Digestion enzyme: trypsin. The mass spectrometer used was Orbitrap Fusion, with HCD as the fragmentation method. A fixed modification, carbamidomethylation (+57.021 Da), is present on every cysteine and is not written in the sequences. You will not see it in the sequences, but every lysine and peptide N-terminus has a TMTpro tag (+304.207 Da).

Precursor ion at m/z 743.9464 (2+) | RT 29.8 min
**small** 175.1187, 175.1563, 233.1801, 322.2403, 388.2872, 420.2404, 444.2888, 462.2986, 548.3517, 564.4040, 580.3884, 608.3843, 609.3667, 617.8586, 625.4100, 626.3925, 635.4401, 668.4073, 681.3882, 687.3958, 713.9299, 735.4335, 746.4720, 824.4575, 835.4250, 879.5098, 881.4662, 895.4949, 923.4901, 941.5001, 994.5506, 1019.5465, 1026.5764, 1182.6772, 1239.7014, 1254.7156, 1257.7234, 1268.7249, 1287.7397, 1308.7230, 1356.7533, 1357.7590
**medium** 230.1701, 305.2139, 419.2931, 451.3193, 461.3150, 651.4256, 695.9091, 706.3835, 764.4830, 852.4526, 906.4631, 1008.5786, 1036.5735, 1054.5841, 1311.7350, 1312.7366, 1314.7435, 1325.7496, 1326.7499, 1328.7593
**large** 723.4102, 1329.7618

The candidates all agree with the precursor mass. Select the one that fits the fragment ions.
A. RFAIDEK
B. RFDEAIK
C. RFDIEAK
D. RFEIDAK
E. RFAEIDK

The answer is RFDEAIK, option B.

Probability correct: 0.99
Peak identities: 305.2139 is cleaved tag, 451.3193 is y1, 461.3150 is b1, 564.4040 is y2, 580.3884 is a2, 608.3843 is b2, 635.4401 is y3, 706.3835 is b3-NH3, 723.4102 is b3, 735.4335 is parent-NH3++, 746.4720 is y4-H2O, 764.4830 is y4, 824.4575 is a4, 835.4250 is b4-NH3, 852.4526 is b4, 879.5098 is y5, 895.4949 is a5, 906.4631 is b5-NH3, 923.4901 is b5, 1008.5786 is a6, 1019.5465 is b6-NH3, 1026.5764 is y6, 1036.5735 is b6